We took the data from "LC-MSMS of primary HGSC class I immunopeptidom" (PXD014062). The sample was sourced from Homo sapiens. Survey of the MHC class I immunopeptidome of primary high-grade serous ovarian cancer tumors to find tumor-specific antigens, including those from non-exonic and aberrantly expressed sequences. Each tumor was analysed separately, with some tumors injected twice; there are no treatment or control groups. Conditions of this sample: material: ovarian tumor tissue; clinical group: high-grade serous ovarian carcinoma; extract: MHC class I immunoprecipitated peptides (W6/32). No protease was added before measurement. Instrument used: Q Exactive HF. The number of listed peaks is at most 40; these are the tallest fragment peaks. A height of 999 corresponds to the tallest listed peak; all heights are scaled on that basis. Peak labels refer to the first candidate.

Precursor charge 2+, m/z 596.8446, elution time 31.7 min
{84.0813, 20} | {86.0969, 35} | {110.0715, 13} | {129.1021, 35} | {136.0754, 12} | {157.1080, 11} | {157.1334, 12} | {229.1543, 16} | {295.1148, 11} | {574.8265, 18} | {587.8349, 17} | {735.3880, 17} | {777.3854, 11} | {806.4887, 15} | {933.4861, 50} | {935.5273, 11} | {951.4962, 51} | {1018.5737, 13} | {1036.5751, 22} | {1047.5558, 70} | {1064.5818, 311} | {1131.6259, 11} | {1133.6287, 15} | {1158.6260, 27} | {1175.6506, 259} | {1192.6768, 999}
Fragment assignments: y6 at 806.4887, y7 at 935.5273, y8 at 1036.5751, b6 at 777.3854, b7 at 933.4861, y1-18 at 129.1021, y8-18 at 1018.5737, parent-18(2+) at 587.8349, parent at 1192.6768, immonium K-17 at 84.0813, immonium L/I at 86.0969, immonium Y at 136.0754
Leading candidate: RTEYNLRLK 0.90
Modified residues: none
Formula: C52H89N17O15
Calculated monoisotopic mass: 1191.6724 Da
Precursor error: +1.9 ppm
Explained intensity: 60%
Bonds covered: 5 of 8
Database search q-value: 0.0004
Protein match: Plectin (PLEC, Q15149)
Location: 622-630
Species: Homo sapiens
Measured neutral mass: 1191.675 Da